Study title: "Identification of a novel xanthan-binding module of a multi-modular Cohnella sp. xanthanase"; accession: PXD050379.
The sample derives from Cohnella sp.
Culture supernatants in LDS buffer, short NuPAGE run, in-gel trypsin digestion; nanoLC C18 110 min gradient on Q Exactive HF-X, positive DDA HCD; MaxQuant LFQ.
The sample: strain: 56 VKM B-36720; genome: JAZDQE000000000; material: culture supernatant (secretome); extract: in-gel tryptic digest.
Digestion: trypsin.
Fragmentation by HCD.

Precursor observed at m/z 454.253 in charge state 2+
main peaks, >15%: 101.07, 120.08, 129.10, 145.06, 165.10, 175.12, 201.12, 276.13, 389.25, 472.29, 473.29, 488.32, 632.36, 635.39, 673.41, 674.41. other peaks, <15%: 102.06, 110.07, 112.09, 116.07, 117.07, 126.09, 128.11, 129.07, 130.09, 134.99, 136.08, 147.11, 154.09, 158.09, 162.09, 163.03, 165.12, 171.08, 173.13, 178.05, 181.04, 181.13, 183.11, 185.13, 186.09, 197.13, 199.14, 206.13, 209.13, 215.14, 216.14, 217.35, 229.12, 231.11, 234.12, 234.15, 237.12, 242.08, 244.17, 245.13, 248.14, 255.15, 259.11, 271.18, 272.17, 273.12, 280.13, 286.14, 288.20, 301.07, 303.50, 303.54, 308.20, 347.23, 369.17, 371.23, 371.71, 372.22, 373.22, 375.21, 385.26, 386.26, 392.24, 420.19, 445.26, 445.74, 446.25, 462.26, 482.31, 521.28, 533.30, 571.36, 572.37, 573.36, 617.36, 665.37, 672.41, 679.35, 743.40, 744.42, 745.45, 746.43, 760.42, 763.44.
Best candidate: FQVADISK
Probability: 90%
Calculated mass: 906.4811 Da | Precursor neutral mass: 906.491 Da
Identified fragments: 120.08 (immonium F) | 632.36 (y6+) | 101.07 (immonium Q) | 276.13 (b2+) | 129.10 (y1-H2O+) | 533.30 (y5+) | 147.11 (y1+) | 234.15 (y2+) | 743.40 (y7-NH3+) | 130.09 (y1-NH3+) | 259.11 (b2-NH3+) | 286.14 (int(VAD)) | 347.23 (y3+) | 371.71 (y7-H2O++) | 760.42 (y7+) | 445.74 (p-NH3++) | 462.26 (y4+) | 216.14 (y2-H2O+) | 248.14 (a2+) | 446.25 (b4+) | 375.21 (b3+)